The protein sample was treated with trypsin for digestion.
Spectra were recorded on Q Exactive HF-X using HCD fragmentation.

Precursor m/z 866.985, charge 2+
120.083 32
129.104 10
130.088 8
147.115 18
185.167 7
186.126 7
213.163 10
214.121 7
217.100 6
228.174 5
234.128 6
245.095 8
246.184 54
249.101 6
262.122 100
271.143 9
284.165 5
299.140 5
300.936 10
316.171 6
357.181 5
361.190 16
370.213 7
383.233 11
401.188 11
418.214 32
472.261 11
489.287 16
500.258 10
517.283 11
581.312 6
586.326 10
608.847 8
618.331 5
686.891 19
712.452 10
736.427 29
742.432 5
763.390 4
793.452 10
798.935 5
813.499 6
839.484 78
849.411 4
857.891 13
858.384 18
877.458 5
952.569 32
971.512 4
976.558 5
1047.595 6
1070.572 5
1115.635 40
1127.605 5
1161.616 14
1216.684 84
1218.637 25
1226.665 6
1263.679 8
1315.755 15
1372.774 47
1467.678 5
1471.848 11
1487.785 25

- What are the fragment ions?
  y1 147.12
y2 246.18
y5 586.33
y6 742.43
y7 839.48
y8 952.57
y9 1115.64
y10 1216.68
y10^2+ 608.85
y11 1315.76
y12 1372.77
y12^2+ 686.89
y13 1471.85
y13^2+ 736.43
y14^2+ 793.45
b2 262.12
b3 361.19
b4 418.21
b5 517.28
b6 618.33
b13 1487.79
y1-18 129.10
y1-17 130.09
y2-18 228.17
b2-17 245.10
b4-17 401.19
b5-17 500.26
b7-18 763.39
b8-17 877.46
a2 234.13
a5 489.29
internal NV-28 186.13
internal NV 214.12
internal NVG 271.14
internal NVGV 370.21
immonium F 120.08

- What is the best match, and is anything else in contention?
  FNVGVTYLPRPQDVK
Confidence: 0.99

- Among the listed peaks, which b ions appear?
  b2, b3, b4, b5, b6 and b13.

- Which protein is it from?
  ABC transporter substrate-binding protein (KII88_04895, A0AB35FZ04, Leuconostoc gelidum), residues 290 to 304; number of other genes with the same peptide: 2.

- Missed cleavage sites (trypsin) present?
  No, none.